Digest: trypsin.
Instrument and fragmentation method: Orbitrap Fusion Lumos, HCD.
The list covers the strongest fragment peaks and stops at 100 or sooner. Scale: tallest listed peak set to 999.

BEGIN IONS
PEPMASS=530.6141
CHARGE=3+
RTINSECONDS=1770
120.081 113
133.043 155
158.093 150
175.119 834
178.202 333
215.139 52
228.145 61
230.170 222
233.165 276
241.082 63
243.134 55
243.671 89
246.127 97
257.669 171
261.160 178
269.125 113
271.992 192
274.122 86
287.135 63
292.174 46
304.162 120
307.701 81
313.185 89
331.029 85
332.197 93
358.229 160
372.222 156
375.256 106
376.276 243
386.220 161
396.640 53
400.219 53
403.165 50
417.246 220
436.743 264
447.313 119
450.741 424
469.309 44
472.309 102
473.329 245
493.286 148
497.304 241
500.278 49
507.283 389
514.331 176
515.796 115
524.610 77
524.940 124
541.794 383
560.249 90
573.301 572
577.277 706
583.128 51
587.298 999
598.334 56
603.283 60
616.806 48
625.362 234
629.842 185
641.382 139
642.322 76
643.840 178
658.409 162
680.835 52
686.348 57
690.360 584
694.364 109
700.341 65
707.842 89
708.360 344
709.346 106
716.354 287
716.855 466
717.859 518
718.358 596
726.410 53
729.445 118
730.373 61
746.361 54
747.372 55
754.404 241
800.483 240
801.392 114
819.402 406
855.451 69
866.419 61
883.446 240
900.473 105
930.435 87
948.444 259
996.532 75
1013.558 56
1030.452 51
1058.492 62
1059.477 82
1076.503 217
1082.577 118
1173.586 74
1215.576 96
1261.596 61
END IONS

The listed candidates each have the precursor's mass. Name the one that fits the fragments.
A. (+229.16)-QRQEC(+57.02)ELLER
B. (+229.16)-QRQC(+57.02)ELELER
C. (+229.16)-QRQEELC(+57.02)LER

The answer is C.

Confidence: 99%
Annotated peaks:
imm C(cam): 133.043
y1-17: 158.093
y1: 175.119
internal EL-28: 215.139
whole tag: 230.170
internal EL: 243.134
internal LC(+57.02)-28: 246.127
b2(2+): 257.669
internal LC(+57.02): 274.122
y2-17: 287.135
y2: 304.162
b3-17(2+): 313.185
b1: 358.229
b4(2+): 386.220
y3-17: 400.219
internal ELC(+57.02): 403.165
y3: 417.246
b5(2+): 450.741
b2-17: 497.304
b6(2+): 507.283
b2: 514.331
parent-18(3+): 524.610
parent-17(3+): 524.940
y4-17: 560.249
y4: 577.277
b7(2+): 587.298
y9(2+): 616.806
b3-17: 625.362
b8(2+): 643.840
y5: 690.360
b9(2+): 708.360
b4-17: 754.404
y6-18: 801.392
y6: 819.402
b5-17: 883.446
b5: 900.473
y7-18: 930.435
y7: 948.444
b6-17: 996.532
b6: 1013.558
y8-18: 1058.492
y8-17: 1059.477
y8: 1076.503
b7: 1173.586
y9-17: 1215.576